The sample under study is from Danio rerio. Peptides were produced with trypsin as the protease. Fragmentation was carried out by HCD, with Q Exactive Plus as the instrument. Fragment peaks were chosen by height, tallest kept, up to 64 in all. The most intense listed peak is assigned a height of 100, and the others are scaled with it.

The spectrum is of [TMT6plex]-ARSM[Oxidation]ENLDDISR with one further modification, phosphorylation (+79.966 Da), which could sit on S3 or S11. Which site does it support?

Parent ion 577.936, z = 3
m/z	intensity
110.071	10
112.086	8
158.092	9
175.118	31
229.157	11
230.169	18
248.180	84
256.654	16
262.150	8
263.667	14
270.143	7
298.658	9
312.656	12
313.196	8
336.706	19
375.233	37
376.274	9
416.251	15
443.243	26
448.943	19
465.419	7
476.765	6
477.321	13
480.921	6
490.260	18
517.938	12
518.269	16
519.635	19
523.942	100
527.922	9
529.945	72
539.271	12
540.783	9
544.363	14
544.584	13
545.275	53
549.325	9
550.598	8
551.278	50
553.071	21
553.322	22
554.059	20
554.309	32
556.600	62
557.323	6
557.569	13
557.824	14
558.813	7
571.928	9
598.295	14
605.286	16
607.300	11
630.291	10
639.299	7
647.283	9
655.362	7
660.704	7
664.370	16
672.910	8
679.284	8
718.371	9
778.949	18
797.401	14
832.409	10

There is a fit between y3 at 375.233, y4 at 490.260 and y5 at 605.286 and S3, and none between y3 at 375.233, y4 at 490.260 and y5 at 605.286 and S11. Modification site S3, peptide [TMT6plex]-ARS[Phospho]M[Oxidation]ENLDDISR.

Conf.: confident, 99%
Peak labels: y1 175.118, y2 262.150, y3 375.233, y4 490.260, y5 605.286, y6 718.371, y7 832.409, b2++ 229.157, b3++ 312.656, b9++ 679.284, y1-NH3 158.092, b3-H3PO4++ 263.667, b9-H3PO4++ 630.291, parent-H3PO4+++ 545.275, parent-CH4SO+++ 556.600, parent-H2O+++ 571.928, imm(R-NH3) 112.086, cleaved tag 230.169